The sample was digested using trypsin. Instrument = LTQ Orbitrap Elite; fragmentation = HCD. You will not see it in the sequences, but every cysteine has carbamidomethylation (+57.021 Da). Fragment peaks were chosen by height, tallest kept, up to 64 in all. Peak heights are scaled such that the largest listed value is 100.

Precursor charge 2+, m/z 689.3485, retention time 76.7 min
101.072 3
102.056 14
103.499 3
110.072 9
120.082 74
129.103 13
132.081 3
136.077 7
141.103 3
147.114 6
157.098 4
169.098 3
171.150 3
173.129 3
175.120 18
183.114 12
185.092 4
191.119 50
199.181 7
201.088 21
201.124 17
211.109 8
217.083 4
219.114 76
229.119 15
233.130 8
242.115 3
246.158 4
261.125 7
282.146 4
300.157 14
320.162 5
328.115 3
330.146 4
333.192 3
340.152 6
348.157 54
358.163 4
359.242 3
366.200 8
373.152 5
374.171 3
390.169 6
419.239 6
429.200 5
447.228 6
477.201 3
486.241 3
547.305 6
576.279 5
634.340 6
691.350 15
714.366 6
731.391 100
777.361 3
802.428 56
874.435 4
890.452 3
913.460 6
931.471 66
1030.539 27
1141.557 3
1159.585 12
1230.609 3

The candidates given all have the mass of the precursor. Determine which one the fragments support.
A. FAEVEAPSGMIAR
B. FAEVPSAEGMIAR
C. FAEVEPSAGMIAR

The peptide is FAEVEAPSGMIAR (A). Count of matched b and y ions: 14 for A, 11 for B and 12 for C.

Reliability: 0.99
Assigned peaks: 102.056 imm. E; 120.082 imm. F; 141.103 int. AP-CO; 157.098 int. PS-CO; 169.098 int. AP; 175.120 y1+; 185.092 int. PS; 191.119 a2+; 201.088 int. AE; 201.124 int. EV-CO; 211.109 int. EV-H2O; 219.114 b2+; 229.119 int. EV; 242.115 int. PSG; 246.158 y2+; 282.146 int. AEV-H2O; 300.157 int. AEV; 320.162 a3+; 330.146 b3-H2O+; 340.152 int. EVE-H2O; 348.157 b3+; 358.163 int. EVE; 359.242 y3+; 366.200 y7++; 429.200 int. AEVE; 447.228 b4+; 486.241 int. PSGMI; 547.305 y5+; 634.340 y6+; 714.366 y7-NH3+; 731.391 y7+; 802.428 y8+; 913.460 y9-H2O+; 931.471 y9+; 1030.539 y10+; 1159.585 y11+